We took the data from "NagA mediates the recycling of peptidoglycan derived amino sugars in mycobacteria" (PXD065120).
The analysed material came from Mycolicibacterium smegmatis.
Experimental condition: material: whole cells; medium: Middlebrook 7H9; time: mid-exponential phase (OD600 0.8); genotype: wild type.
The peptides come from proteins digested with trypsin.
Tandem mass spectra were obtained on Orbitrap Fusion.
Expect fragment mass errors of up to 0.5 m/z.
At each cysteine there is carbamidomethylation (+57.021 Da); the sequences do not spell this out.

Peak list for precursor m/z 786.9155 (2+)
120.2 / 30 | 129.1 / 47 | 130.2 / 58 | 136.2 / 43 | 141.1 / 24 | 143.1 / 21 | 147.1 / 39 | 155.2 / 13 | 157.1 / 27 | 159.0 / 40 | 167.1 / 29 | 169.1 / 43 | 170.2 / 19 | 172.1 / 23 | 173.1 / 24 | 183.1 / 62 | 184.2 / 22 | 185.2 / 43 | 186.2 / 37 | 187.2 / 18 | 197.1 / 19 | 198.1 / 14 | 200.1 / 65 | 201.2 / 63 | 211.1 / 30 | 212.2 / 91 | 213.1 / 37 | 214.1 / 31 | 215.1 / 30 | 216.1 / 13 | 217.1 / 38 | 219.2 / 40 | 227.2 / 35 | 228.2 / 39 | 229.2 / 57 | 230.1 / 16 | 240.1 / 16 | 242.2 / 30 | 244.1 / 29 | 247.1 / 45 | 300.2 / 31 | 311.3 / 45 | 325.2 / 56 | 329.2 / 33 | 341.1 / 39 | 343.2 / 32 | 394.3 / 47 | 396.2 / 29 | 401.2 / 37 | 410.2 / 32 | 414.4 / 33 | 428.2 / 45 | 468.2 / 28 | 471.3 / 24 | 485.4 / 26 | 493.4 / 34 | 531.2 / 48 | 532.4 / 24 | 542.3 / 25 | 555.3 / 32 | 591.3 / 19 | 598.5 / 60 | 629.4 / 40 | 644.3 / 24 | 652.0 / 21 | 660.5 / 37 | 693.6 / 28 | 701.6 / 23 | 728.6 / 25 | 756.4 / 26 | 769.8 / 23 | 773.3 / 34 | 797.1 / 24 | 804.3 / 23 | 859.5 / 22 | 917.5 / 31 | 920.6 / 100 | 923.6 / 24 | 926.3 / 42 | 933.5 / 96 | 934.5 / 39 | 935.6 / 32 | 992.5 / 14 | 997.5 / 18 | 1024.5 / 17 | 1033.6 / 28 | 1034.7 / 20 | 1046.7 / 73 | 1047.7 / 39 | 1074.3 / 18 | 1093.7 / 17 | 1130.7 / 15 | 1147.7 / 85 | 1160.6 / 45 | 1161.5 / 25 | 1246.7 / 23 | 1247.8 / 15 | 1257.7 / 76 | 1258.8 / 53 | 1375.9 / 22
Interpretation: ESVPNICLQMLLR
Reliability: highly likely
Molecular formula: C67H117N19O20S2
Error: +0.0 ppm
Share of listed intensity explained: 19%
Bonds covered: 8 of 12
Neutral mass: 1571.816 Da
Stretches of unproven order: E1-S2, Q9-M10, L11-R13
Ion assignments: 401.2 (y3); 660.5 (y5); 773.3 (y6); 933.5 (y7); 1046.7 (y8); 1160.6 (y9); 1257.7 (y10); 629.4 (y10^2); 217.1 (b2); 157.1 (y1-H2O); 1024.5 (b9-NH3); 934.5 (y7 M+1); 1047.7 (y8 M+1); 1161.5 (y9 M+1); 1258.8 (y10 M+1)